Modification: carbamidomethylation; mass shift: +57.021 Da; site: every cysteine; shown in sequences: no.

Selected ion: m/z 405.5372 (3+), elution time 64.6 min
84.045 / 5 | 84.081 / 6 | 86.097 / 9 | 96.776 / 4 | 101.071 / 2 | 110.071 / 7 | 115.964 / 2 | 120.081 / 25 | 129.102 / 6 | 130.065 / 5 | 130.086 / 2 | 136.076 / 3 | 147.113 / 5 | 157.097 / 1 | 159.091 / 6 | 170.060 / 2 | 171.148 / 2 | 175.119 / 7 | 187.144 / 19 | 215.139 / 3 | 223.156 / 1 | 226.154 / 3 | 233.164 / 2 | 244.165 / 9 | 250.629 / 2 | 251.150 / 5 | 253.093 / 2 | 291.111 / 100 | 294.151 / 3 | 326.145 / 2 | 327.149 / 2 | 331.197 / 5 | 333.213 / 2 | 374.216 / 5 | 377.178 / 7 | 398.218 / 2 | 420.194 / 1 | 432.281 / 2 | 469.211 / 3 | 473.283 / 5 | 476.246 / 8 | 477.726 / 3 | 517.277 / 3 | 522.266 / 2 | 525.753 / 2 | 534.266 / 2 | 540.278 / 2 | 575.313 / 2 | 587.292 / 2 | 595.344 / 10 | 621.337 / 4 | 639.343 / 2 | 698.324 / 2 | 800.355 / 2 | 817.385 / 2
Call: FLHDGQWSPK - firm, 99%
PTMs: none
Molecular formula: C57H79N15O15
Monoisotopic mass: 1213.5880 Da
Cleavages seen: 7 of 9
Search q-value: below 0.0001
Source protein: Threonine synthase (thrC, P00934)
Location: 282-291
Species: Escherichia coli
Peak labels:
  147.113 y(1)
  244.165 y(2)
  331.197 y(3)
  517.277 y(4)
  817.385 y(7)
  477.726 y(8)++
  534.266 y(9)++
  398.218 b(3)
  698.324 b(6)
  129.102 y(1)-H2O
  130.086 y(1)-NH3
  226.154 y(2)-H2O
  157.097 y(3)-H2O++
  250.629 y(4)-NH3++
  800.355 y(7)-NH3
  469.211 y(8)-NH3++
  233.164 a(2)
  84.045 imm(Q-NH3)
  84.081 imm(K-NH3)
  86.097 imm(L/I)
  101.071 imm(Q)
  110.071 imm(H)
  120.081 imm(F)
  159.091 imm(W)

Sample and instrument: Organisms in this study: Escherichia coli and Bacillus subtilis subsp. subtilis 6051-HGW. Experimental condition: strain: K12; material: cells; medium: M9 minimal medium with glucose; treatment: glucose-2-13C labeling; dose: 0% 13C2 glucose (natural abundance). The digest was prepared with trypsin. Fragmentation by HCD; spectra measured on Q Exactive Plus.